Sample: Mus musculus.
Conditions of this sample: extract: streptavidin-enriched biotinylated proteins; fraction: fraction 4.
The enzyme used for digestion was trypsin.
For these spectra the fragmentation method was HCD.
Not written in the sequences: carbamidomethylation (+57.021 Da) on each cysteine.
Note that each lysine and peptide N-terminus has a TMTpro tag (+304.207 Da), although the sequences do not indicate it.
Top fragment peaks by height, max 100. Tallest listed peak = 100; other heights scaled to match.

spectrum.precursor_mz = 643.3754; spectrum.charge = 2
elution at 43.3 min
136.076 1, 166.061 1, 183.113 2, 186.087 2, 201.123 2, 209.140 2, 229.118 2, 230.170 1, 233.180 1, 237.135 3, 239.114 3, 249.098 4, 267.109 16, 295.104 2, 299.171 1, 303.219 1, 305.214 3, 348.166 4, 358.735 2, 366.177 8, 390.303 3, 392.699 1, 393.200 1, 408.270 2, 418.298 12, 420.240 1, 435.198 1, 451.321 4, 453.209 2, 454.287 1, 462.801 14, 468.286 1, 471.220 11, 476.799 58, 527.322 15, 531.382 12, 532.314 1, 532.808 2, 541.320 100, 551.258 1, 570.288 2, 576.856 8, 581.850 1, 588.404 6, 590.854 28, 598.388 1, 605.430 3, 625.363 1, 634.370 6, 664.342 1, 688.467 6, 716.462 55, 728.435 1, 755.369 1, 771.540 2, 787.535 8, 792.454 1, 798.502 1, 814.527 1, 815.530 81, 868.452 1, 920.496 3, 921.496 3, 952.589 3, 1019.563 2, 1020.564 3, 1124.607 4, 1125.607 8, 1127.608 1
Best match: LIGQVHEVS
P(correct): 0.99
Mass error: +0.0 ppm | Intensity explained: 82% | Backbone bonds with an ion: 8 of 8 | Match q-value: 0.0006 | Source protein: Protein furry homolog (Fry, E9Q8I9) | Taxon: Mus musculus | Cleavage: one end was not made by the enzyme
Assigned peaks: [(186.087, "int. GQ"), (201.123, "int. EV-28"), (209.140, "int. VH-28"), (229.118, "int. EV"), (237.135, "int. VH"), (239.114, "int. HE-28"), (249.098, "int. HE-18"), (267.109, "int. HE"), (299.171, "int. IGQ"), (305.214, "intact tag"), (348.166, "int. VHE-18"), (366.177, "int. VHE"), (390.303, "a1"), (418.298, "b1"), (453.209, "y4-18"), (468.286, "b6-17^2"), (471.220, "y4"), (476.799, "b6^2"), (531.382, "b2"), (532.314, "b7-18^2"), (532.808, "b7-17^2"), (541.320, "b7^2"), (570.288, "y5"), (581.850, "b8-18^2"), (588.404, "b3"), (590.854, "b8^2"), (634.370, "p-18^2"), (688.467, "a4"), (716.462, "b4"), (755.369, "y7"), (787.535, "a5"), (798.502, "b5-17"), (815.530, "b5"), (868.452, "y8"), (952.589, "b6")]